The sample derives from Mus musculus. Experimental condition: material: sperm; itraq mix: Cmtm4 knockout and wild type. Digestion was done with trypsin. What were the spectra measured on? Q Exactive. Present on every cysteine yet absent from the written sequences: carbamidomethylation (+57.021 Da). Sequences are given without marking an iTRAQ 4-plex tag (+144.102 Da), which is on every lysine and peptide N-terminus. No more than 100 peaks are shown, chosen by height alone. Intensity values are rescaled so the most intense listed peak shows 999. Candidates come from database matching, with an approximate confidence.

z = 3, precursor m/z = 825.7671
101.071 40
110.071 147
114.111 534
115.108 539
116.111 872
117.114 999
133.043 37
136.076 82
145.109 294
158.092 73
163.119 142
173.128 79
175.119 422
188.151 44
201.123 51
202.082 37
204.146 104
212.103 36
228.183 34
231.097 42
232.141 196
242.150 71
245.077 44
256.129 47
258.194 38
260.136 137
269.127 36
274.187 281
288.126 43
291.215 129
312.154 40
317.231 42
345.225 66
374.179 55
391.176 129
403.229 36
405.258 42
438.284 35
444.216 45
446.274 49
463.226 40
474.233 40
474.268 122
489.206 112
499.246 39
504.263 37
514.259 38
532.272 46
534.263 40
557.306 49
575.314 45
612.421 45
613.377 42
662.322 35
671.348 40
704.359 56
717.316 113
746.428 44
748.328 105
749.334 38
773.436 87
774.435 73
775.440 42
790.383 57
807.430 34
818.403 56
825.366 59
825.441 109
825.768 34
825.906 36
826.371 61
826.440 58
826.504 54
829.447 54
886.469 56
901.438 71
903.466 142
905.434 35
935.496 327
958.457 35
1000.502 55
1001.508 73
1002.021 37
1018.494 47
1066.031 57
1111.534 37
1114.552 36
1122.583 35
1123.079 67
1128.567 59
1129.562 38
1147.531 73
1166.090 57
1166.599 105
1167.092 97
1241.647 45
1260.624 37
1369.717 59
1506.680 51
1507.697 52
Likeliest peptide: SLETENSALQLQVTEREEVR (prob. 99%)
Mods: only the fixed ones
Chemical formula: C100[13C]3H175N30[15N]O39
Calculated mass: 2474.2734 Da
Precursor mass error: +2.4 ppm
Explained intensity: 58%
Backbone bonds with an ion: 11 of 19
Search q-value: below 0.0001
Residues the ladder does not order: A8-R16
Peak annotations:
101.071: imm Q
114.111: reporter ion
115.108: reporter ion
116.111: reporter ion
117.114: reporter ion
145.109: tag ion
158.092: y1-NH3
175.119: y1
204.146: a1
232.141: b1
274.187: y2
317.231: a2
345.225: b2
403.229: y3
446.274: a3
474.268: b3
514.259: y4-H2O
532.272: y4
557.306: b4-H2O
575.314: b4
671.348: y5-NH3
704.359: b5
818.403: b6
825.768: p+++
829.447: y14++
886.469: y15++
901.438: y7-NH3
905.434: b7
958.457: b8-H2O
1000.502: y8-NH3
1001.508: y17++
1066.031: y18++
1122.583: y19++
1123.079: y19++ isotope
1128.567: y9-NH3
1129.562: y9-NH3 isotope
1241.647: y10-NH3
1369.717: y11-NH3